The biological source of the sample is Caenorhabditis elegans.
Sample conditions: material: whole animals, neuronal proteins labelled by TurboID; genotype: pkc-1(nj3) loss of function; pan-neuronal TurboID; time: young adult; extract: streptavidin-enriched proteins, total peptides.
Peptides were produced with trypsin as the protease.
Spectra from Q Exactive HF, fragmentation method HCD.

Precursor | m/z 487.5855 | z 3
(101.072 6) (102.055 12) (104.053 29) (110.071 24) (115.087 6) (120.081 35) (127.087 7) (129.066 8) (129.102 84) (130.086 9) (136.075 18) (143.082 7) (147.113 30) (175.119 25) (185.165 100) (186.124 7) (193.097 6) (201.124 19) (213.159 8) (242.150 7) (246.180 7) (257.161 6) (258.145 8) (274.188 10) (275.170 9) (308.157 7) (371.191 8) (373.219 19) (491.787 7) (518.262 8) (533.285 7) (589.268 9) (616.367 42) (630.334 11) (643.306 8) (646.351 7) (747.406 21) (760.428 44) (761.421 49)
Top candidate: AGKEQEAMGELAVK (99%)
Elemental formula: C61H105N17O22S
Theoretical neutral mass: 1459.7341 Da
Precursor error: +0.4 ppm
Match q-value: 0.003
Protein match: Myosin-3 (myo-3, P12844)
Protein's organism: Caenorhabditis elegans
Stretches of unproven order: A1-G2, E4-E6, G9-A12
Peak annotations:
  129.102 y1-H2O
  616.367 y6
  120.081 b3-H2O^2
  147.113 y1
  104.053 M immonium
  747.406 y7
  102.055 E immonium
  130.086 y1-NH3
  371.191 int GELA
  643.306 b6
  129.066 b2
  246.180 y2
  257.161 b3
  101.072 a2